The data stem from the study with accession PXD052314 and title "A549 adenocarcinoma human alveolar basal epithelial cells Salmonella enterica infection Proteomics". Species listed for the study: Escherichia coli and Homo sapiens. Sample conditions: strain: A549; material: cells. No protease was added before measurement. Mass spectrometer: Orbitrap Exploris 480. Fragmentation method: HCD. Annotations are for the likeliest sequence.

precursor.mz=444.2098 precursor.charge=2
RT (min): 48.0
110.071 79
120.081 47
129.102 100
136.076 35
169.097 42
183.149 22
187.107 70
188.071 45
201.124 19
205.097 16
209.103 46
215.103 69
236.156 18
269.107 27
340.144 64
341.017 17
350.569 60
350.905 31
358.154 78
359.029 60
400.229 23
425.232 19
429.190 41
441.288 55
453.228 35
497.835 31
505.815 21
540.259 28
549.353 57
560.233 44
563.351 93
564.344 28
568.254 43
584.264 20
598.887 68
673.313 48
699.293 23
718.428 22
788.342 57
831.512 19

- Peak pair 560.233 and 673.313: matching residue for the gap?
  The distance between the peaks is 113.080, which fits the residue mass of leucine or isoleucine (L/I), 113.084.

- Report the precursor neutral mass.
  Neutral mass: 886.405 Da; formula: (m/z − 1.00728) × 2.

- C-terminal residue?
  A, alanine.

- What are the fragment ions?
  immonium H	110.071
y3+	358.154
a2+	187.107
b2+	215.103
y3-H2O+	340.144
y7+	788.342
y6+	673.313
y5+	560.233
y4+	429.190
int(LMAH)	453.228

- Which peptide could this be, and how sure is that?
  VDLMAHMA [very strong, 99%]

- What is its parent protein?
  Glyceraldehyde-3-phosphate dehydrogenase (GAPDH, P04406, Homo sapiens), residues 325 to 332.

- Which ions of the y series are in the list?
  y3, y4, y5, y6 and y7.

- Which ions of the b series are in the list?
  b2.